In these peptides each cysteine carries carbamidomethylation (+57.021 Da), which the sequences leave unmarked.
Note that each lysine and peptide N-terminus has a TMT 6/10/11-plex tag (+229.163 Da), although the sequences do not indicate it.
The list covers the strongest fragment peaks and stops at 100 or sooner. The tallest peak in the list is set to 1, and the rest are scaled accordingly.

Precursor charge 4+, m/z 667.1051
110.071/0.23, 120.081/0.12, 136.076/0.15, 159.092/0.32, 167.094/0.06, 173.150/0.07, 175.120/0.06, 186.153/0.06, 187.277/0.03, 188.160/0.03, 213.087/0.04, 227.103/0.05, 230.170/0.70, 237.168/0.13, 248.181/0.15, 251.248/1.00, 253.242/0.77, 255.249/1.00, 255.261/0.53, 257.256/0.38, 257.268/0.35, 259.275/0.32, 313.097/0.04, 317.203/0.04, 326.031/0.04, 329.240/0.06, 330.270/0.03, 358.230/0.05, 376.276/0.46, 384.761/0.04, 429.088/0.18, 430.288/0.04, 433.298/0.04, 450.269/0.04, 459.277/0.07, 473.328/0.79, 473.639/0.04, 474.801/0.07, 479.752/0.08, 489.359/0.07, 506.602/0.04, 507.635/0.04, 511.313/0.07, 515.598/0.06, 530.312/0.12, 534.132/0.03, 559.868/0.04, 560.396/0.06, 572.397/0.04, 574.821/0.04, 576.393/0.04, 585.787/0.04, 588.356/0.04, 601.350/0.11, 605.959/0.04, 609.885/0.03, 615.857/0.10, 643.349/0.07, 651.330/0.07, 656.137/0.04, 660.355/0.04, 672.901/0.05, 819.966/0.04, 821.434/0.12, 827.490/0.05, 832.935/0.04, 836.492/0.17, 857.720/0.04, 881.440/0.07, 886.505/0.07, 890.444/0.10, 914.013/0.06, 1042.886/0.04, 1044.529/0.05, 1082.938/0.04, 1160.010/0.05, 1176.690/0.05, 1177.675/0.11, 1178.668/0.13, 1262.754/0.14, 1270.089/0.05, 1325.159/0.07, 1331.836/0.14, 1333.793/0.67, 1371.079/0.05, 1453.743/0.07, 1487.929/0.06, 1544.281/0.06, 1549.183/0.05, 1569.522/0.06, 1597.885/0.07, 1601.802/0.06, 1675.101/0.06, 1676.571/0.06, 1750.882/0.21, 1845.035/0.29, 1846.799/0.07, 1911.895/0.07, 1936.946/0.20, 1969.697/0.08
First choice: QTAAYGHFGRPEFSWEVPK
Confidence: secure
Modified residues: only the fixed ones
Chemical formula: C119[13C]8H183N29[15N]2O32
Monoisotopic mass: 2664.3855 Da
Mass error: +2.2 ppm
Explained intensity: 26%
Bond coverage: 10 of 18
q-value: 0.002
Source protein: S-adenosylmethionine synthase (A0A3Q2E5V5)
Residues: 365-383
Protein's organism: Cyprinodon variegatus
Interpreted peaks:
mz,ion
110.07,H immonium
120.08,F immonium
136.08,Y immonium
159.09,W immonium
230.17,intact tag
237.17,y2^2
358.23,b1
376.28,y1
459.28,b2
473.33,y2
479.75,b7^2
515.60,b12^3
530.31,b3
572.40,y3
601.35,b4
651.33,b10-NH3^2
821.43,b6

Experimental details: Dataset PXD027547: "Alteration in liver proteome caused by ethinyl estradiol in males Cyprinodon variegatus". organism=Cyprinodon variegatus. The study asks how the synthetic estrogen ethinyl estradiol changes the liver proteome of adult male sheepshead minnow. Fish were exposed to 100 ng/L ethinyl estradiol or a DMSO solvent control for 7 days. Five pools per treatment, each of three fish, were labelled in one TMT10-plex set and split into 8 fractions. Recorded for this sample: run type: fraction series; material: liver; sex: male; TMT mix: 5 ethinyl estradiol 100 ng/L pools and 5 solvent control (DMSO) pools; time: 7 days exposure. For digestion, trypsin was used. The mass spectrometer used for acquisition was LTQ Orbitrap Elite.